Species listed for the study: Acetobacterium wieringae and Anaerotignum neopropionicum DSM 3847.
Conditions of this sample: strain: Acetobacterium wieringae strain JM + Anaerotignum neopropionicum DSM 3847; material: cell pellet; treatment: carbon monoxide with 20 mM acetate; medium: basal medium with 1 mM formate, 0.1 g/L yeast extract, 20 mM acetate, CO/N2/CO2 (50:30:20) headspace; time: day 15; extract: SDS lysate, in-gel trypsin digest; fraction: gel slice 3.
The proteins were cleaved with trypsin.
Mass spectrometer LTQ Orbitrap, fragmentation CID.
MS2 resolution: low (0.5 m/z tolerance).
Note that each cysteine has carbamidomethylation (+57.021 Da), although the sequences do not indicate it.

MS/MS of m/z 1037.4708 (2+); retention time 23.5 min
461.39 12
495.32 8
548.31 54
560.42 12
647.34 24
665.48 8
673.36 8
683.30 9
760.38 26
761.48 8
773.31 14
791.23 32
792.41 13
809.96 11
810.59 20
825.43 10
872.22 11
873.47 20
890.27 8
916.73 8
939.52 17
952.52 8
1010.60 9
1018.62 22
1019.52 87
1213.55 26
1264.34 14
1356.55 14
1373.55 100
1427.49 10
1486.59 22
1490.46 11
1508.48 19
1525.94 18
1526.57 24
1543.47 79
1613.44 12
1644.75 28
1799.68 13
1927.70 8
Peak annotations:
ion	m/z
y4+	461.39
y5+	548.31
a7+	560.42
y6+	647.34
a8+	673.36
b8-H2O+	683.30
y7+	810.59
y15++	873.47
y16++	916.73
y8+	939.52
y17++	952.52
y10+	1213.55
b12+	1264.34
y11-NH3+	1356.55
y11+	1373.55
b13+	1427.49
y12+	1486.59
b14-H2O+	1508.48
b14+	1526.57
y13+	1543.47
y14+	1644.75
b17+	1799.68
b18+	1927.70
Call: IGASTTGLCCNEYVSGEQK (prob. 99%)
Modified residues: only the fixed ones
Explained intensity: 64%
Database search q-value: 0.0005
From protein: Pyrroline-5-carboxylate reductase (proC_2, A0A136WIF5)
Residues: 126-144
Residues the ladder does not order: I1-G2, C10-N11, G16-E17